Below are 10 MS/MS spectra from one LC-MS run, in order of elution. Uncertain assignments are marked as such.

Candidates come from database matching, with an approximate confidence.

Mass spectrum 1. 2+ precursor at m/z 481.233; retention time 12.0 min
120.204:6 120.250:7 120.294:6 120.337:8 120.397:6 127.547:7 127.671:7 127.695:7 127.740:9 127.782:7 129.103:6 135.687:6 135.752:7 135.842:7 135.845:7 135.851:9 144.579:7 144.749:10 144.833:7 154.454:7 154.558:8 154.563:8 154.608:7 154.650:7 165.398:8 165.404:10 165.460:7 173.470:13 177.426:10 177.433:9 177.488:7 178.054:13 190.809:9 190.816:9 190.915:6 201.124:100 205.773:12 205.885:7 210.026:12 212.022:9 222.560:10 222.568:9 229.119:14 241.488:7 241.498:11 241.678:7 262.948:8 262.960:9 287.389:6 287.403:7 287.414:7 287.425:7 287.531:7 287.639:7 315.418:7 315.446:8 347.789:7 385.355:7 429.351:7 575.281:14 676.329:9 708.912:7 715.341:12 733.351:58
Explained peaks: y5 575.28; y6 +T 676.33; y7 +G 733.35; b2 +DL 229.12; y1-H2O 129.10; y7-H2O 715.34; a2 201.12
Interpretation: DLGTGNEQK
Confidence in the match: 55%

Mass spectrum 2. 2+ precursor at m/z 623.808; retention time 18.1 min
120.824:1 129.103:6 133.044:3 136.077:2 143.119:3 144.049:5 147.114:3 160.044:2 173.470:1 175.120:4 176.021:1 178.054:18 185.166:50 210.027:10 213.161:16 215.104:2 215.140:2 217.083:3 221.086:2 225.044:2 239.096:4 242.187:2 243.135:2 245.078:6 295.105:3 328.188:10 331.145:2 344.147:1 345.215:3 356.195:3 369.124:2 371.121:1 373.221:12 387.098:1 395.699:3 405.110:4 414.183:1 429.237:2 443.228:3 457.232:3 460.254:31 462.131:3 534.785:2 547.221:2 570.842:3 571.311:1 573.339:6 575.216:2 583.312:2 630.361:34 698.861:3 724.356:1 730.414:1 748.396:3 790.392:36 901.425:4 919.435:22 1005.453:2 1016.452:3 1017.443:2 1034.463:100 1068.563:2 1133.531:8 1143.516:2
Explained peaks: y1 +R 175.12; y3 +PT 373.22; y4 +S 460.25; y5 +I 573.34; y6 +G 630.36; y7 +C(cam) 790.39; y7(2+) 395.70; y8 +E 919.44; y9 +D 1034.46; y10 +V 1133.53; b2 +LV 213.16; b3 +D 328.19; b4 +E 457.23; y3-NH3 356.20; y4-NH3 443.23; y8-H2O 901.43; y9-H2O 1016.45; y9-NH3 1017.44; a2 185.17; a4 429.24; int(VD) 215.10; int(DE-CO) 217.08; int(DE) 245.08; int(C(cam)GI) 331.15; int(VDE) 344.15; int(DEC(cam)-H2O) 387.10; int(DEC(cam)) 405.11; int(DEC(cam)G) 462.13; immonium C(cam) 133.04
Interpretation: LVDEC(cam)GISPTR
Confidence in the match: 99%
Monoisotopic mass: 1245.6023 Da | Share of listed intensity explained: 79%

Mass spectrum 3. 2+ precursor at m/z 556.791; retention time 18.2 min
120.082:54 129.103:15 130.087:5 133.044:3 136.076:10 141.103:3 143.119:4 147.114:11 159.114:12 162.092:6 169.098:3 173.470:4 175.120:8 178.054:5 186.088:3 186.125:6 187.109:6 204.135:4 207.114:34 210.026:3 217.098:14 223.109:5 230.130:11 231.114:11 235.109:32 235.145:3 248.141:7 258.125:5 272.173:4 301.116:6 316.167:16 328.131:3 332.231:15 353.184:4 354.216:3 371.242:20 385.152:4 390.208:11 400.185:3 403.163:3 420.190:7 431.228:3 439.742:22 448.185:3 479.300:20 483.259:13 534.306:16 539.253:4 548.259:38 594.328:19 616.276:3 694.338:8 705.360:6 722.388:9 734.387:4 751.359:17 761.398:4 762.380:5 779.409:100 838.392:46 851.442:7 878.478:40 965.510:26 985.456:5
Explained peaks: y1 +K 147.11; y2 +K(cam) 332.23; y3 +F 479.30; y4 +D 594.33; y5 +Q 722.39; y6 +G 779.41; y6(2+) 390.21; y7 +V 878.48; y7(2+) 439.74; y8 +S 965.51; y8(2+) 483.26; b2 +FS 235.11; y1-H2O 129.10; y1-NH3 130.09; y5-NH3 705.36; y5-NH3(2+) 353.18; y6-H2O 761.40; y6-NH3 762.38; y7-NH3(2+) 431.23; b2-H2O 217.10; b3-H2O 316.17; b6-H2O 616.28; a2 207.11; int(SV-CO) 159.11; int(SV-H2O) 169.10; int(GQ) 186.09; int(SV) 187.11; int(GQD) 301.12; int(VGQD) 400.19; int(GQDF) 448.19; immonium F 120.08
Interpretation: FSVGQDFK(cam)K
Confidence in the match: 70%
Alternatives: FSVGQDFKK(cam), probability 5%

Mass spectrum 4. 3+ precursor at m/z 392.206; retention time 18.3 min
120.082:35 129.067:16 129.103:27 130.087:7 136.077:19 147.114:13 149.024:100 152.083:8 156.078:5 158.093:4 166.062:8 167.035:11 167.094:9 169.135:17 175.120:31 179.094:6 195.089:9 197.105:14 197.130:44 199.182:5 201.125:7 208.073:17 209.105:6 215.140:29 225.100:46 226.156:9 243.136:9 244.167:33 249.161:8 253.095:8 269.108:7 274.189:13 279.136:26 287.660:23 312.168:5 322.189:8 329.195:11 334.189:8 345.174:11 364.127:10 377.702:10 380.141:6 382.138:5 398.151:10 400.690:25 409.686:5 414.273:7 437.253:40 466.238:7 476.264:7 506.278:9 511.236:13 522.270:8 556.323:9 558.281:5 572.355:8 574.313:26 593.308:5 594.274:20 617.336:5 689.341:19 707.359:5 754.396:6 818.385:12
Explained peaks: y1 +K 147.11; y2 +P 244.17; y5 +MEI 617.34; y6 +H 754.40; y6(2+) 377.70; b2 +SH 225.10; b5 +PVH 558.28; b7(2+) +ME 409.69; y1-H2O 129.10; y1-NH3 130.09; y2-H2O 226.16; a2 197.11
Interpretation: SHPVHMEIPK
Confidence in the match: 99%
Monoisotopic mass: 1173.5965 Da | Share of listed intensity explained: 19%

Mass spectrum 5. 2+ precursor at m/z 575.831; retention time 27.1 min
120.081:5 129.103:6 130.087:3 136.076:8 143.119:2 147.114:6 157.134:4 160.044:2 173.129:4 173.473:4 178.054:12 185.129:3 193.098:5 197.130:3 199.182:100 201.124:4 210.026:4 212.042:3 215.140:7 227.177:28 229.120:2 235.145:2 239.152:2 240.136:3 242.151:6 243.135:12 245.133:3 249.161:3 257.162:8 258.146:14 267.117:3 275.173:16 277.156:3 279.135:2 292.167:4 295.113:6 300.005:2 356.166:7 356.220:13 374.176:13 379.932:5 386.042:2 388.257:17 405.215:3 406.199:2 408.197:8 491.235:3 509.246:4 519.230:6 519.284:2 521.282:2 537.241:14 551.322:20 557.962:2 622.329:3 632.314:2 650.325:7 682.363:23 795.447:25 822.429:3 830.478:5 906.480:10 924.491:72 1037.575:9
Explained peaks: y1 +K 147.11; y2 +Q 275.17; y3 +I 388.26; y4 +Y 551.32; y5 +M 682.36; y6 +L 795.45; y7 +E 924.49; y8 +I 1037.58; b2 +LI 227.18; b3 +E 356.22; y1-H2O 129.10; y1-NH3 130.09; y2-H2O 257.16; y2-NH3 258.15; y7-H2O 906.48; a2 199.18; int(IE-CO) 215.14; int(IQ) 242.15; int(IE) 243.14; int(LM) 245.13; int(YI-CO) 249.16; int(MY-CO) 267.12; int(YI) 277.16; int(MY) 295.11; int(ELM-H2O) 356.17; int(ELM) 374.18; int(YIQ) 405.22; int(LMY) 408.20; int(LMYI) 521.28; int(ELMY) 537.24; immonium Y 136.08
Interpretation: LIELMYIQK
Confidence in the match: 99%
Monoisotopic mass: 1149.6468 Da | Share of listed intensity explained: 80%

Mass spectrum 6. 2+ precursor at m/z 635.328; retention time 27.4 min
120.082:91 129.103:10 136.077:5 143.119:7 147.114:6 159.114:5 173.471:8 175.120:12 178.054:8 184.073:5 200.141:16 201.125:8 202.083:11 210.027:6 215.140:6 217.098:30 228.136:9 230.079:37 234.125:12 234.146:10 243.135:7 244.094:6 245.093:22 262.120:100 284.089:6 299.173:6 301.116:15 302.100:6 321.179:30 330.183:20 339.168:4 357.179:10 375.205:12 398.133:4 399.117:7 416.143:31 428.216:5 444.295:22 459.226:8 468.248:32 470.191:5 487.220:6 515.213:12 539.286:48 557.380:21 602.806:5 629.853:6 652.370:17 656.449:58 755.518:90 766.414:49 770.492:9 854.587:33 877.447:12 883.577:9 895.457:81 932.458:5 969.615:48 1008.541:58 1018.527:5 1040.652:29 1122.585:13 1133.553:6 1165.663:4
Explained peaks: y1 +K 147.11; y2 +S 234.15; y3 +S 321.18; y4 +F 468.25; y5 +A 539.29; y6 +I 652.37; y7 +N 766.41; y8 +E 895.46; y9 +I 1008.54; y10 +N 1122.59; b2 +FN 262.12; b3 +I 375.21; y1-H2O 129.10; y8-H2O 877.45; b2-NH3 245.09; b4-NH3 487.22; b8-NH3 932.46; a2 234.13; int(NI-CO) 200.14; int(IE-CO) 215.14; int(NI) 228.14; int(IE) 243.14; int(EN) 244.09; int(NIA) 299.17; int(NIE-H2O) 339.17; int(NIE) 357.18; int(ENIA) 428.22; immonium F 120.08
Interpretation: FNIENIAFSSK
Confidence in the match: 99%
Monoisotopic mass: 1268.6401 Da | Share of listed intensity explained: 53%

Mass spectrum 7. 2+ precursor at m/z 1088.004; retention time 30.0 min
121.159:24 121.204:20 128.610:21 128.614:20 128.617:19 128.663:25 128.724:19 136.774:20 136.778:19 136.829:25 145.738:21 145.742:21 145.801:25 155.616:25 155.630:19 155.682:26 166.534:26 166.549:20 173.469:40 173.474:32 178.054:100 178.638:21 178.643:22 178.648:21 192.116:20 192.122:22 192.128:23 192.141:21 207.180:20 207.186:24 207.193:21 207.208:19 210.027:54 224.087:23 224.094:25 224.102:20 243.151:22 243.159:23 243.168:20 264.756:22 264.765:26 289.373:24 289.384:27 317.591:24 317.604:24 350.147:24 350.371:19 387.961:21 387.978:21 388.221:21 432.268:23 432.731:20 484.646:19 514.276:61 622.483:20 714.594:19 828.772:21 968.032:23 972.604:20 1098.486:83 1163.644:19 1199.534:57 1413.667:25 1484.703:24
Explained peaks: y4 514.28; y9 1098.49; y10 +T 1199.53; y12 +TL 1413.67; y13 +A 1484.70
Interpretation: FWDELATLTPEENDPNQR
Confidence in the match: 85%
Monoisotopic mass: 2173.9916 Da | Share of listed intensity explained: 15%

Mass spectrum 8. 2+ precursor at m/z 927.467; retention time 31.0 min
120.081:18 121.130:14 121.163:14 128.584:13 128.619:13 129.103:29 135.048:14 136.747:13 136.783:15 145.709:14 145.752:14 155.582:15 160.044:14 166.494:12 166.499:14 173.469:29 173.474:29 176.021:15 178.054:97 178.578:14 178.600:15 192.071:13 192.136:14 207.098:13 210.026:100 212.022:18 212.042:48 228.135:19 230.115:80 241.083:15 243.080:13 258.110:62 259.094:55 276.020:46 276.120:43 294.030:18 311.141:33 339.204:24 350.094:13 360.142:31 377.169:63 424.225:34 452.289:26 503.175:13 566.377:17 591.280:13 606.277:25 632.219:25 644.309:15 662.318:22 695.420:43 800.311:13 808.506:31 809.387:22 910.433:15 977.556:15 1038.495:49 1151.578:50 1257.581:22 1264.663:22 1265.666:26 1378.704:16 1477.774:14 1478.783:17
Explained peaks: y2 +QE 276.12; y3 +T 377.17; b5 591.28; b6 +A 662.32; b7 +F 809.39; b8 +T 910.43; b10 +GA 1038.50; b11 +I 1151.58; b12 +L 1264.66; b13 +N 1378.70; b14 +V 1477.77; y2-H2O 258.11; y2-NH3 259.09; y3-NH3 360.14; b6-H2O 644.31; int(TGA) 230.12; immonium F 120.08; b12 isotope 1265.67; b14 isotope 1478.78
Interpretation: FKGEEAFTGAILNVTQE
Confidence in the match: 99%
Monoisotopic mass: 1852.9207 Da | Share of listed intensity explained: 37%

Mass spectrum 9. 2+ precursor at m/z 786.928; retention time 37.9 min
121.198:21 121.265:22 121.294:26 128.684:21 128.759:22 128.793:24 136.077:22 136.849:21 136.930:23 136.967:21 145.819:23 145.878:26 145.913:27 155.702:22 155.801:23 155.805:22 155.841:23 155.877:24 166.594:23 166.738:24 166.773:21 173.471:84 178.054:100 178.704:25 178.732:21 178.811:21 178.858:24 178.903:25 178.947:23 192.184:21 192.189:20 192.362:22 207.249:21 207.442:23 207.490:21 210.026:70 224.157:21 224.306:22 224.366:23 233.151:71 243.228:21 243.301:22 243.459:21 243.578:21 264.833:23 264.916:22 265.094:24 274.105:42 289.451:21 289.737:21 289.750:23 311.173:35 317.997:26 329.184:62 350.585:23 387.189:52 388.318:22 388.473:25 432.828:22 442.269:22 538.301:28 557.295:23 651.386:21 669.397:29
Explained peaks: y2 +TL 233.15; b4 329.18; b5 +I 442.27; b8 +GGL 669.40; y4-H2O 387.19; y6-H2O 557.30; b4-H2O 311.17; b7-H2O 538.30; b8-H2O 651.39
Interpretation: SAIGIGGLLSEGIGDTL
Confidence in the match: 65%

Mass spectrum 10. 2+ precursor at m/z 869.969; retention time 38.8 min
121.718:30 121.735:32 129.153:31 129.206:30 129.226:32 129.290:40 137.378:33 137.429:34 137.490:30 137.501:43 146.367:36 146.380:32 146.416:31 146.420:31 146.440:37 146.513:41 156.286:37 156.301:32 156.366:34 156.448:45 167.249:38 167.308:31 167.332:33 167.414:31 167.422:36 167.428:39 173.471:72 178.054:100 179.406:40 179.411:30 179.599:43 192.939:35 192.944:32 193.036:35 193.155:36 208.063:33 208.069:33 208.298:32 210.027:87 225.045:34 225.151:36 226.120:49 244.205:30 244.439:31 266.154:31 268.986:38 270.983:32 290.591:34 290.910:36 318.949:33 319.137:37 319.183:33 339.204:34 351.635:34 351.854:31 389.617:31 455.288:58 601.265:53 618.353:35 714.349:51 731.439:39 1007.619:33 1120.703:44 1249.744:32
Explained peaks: b4 455.29; b6 +LY 731.44
Interpretation: IVLELYPYDPQILY
Confidence in the match: 40%

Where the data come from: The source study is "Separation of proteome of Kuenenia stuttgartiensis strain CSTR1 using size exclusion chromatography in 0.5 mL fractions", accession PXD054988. Organism of origin: Candidatus Kuenenia stuttgartensis. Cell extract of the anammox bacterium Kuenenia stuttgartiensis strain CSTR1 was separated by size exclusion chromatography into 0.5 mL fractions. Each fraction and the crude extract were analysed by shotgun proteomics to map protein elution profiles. Experimental condition: run type: fraction series; strain: CSTR1; material: cell extract; extract: size exclusion fraction F3 (0.5 mL); fraction: F3. Peptides were produced with trypsin as the protease. How were the spectra acquired? On Orbitrap Fusion, using HCD.